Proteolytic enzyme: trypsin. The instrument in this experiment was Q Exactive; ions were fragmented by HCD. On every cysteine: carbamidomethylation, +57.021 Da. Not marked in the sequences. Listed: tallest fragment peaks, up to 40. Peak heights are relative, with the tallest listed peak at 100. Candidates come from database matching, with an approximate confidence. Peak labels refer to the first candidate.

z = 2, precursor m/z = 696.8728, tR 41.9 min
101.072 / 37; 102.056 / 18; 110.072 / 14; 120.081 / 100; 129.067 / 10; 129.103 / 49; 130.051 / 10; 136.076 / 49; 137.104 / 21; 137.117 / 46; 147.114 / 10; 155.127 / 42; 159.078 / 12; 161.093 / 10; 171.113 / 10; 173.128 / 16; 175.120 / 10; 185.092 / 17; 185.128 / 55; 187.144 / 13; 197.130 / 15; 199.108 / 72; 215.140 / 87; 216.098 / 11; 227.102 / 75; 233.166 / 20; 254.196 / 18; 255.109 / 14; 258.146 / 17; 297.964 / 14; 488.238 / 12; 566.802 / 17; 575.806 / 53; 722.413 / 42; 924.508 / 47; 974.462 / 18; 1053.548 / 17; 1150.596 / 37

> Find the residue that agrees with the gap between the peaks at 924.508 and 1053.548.
A gap of 129.040 fits glutamate (E), residue mass 129.043.

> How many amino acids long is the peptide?
A total of 12 residues.

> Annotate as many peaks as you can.
215.140 is a2 | 575.806 is y10²⁺ | 924.508 is y8 | 137.117 is y1-H2O | 722.413 is y6 | 155.127 is y1 | 1150.596 is y10 | 254.196 is y2 | 102.056 is a1 | 1053.548 is y9 | 566.802 is y10-H2O²⁺

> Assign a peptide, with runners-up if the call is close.
EIPETTPIEEVK(+8.01)
How sure: near certain, 99%
Also possible: none